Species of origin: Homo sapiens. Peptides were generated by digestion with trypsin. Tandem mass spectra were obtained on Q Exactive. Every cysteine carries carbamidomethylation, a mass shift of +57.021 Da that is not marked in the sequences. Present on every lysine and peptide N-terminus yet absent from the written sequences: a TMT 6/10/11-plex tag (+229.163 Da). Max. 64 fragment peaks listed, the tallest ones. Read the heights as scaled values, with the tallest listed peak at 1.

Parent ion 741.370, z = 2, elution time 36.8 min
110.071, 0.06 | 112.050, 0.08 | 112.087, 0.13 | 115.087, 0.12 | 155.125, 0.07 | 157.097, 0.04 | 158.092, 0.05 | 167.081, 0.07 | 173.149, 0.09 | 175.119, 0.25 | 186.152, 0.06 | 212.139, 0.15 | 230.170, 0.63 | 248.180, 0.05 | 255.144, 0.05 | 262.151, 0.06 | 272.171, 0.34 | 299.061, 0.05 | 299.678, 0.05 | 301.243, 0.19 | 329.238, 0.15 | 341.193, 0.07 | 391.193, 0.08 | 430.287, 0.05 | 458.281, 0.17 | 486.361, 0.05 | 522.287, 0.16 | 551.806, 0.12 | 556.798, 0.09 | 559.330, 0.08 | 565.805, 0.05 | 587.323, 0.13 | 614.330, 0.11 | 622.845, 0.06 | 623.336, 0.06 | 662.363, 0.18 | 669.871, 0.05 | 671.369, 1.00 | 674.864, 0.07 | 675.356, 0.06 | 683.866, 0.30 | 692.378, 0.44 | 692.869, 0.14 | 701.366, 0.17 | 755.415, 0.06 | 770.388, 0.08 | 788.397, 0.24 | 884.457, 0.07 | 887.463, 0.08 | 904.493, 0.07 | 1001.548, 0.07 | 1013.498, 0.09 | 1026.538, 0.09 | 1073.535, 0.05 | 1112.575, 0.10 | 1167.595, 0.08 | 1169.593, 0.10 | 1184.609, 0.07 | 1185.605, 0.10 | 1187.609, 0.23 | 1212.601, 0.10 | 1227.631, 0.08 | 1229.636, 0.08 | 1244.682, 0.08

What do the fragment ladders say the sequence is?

The neutral mass of the precursor (m/z 741.370, 2+) is 1480.725 Da.

The b series goes from the N-terminus, and its starting value is a proton (1.007):
b1 329.238: +328.231 = V with the terminal +229.16
b2 458.281: +129.043 = E
b3 587.323: +129.042 = E
b4 701.366: +114.043 = N
b5 788.397: +87.031 = S
b6 887.463: +99.066 = V
Whole peptide (MH+, less water) minus the last b ion: 576.26 = residues not identified by this step

Partial sequence: VEENSV<576.26>.

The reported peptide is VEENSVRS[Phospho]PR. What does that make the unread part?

576.26 = RS[Phospho]PR (calculated 576.253)
Its calculated mass is 1480.724 Da, and the precursor gives 1480.725.

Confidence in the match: 0.99
Labelled peaks: 175.119 -> y1 | 272.171 -> y2 | 391.193 -> y6^2+ | 329.238 -> b1 | 458.281 -> b2 | 587.323 -> b3 | 701.366 -> b4 | 788.397 -> b5 | 887.463 -> b6 | 522.287 -> b7^2+ | 158.092 -> y1-NH3 | 255.144 -> y2-NH3 | 341.193 -> y3-H3PO4 | 770.388 -> b5-H2O | 1026.538 -> b7-NH3 | 556.798 -> b8-H3PO4^2+ | 301.243 -> a1 | 430.287 -> a2 | 559.330 -> a3 | 692.378 -> precursor-H3PO4^2+ | 112.087 -> imm. R-NH3 | 230.170 -> cleaved tag